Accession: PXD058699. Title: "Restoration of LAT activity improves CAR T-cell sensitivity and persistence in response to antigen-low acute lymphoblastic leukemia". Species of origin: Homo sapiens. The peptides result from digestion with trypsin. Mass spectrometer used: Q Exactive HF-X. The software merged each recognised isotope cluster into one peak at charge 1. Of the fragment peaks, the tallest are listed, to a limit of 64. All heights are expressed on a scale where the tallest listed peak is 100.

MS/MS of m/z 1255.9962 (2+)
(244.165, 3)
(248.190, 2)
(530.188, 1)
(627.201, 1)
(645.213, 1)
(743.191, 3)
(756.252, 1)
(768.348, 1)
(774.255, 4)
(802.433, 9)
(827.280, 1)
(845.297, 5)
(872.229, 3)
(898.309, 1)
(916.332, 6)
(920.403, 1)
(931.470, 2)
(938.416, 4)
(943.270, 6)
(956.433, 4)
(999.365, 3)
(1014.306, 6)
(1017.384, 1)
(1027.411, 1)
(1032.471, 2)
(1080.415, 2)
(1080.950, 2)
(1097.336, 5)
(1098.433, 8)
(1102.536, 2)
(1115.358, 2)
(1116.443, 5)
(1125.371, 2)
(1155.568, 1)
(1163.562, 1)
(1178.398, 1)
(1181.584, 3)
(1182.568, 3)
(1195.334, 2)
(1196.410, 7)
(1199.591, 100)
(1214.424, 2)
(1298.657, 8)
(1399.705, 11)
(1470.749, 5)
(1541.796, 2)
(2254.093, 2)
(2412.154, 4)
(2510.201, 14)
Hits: {"FS(+79.97)DS(+79.97)EDEAATVPGNEPTTASTPK": 0.90}
Mods: phosphorylation on S2 and phosphorylation on S4
Calculated mass: 2509.9775 Da
Precursor error: +0.1 ppm
Explained intensity: 63%
Bonds covered: 8 of 22
Source protein: RNA exonuclease 1 homolog (REXO1, Q8N1G1)
Taxon: Homo sapiens
Precursor neutral mass: 2509.978 Da
Order not fixed by the main ion series: F1-A8, G13-N14, P16-T21, P22-K23
Fragment annotation:
y2 +PK: 244.165
y8: 802.433
y9 +E: 931.470
y11 +GN: 1102.536
y12 +P: 1199.591
y13 +V: 1298.657
y14 +T: 1399.705
y15 +A: 1470.749
y12-H2O: 1181.584
y12-NH3: 1182.568
b6-H3PO4: 743.191
b7-H3PO4: 872.229
b8-H3PO4: 943.270
b9-H3PO4: 1014.306
b10-H3PO4: 1115.358
b11-H3PO4: 1214.424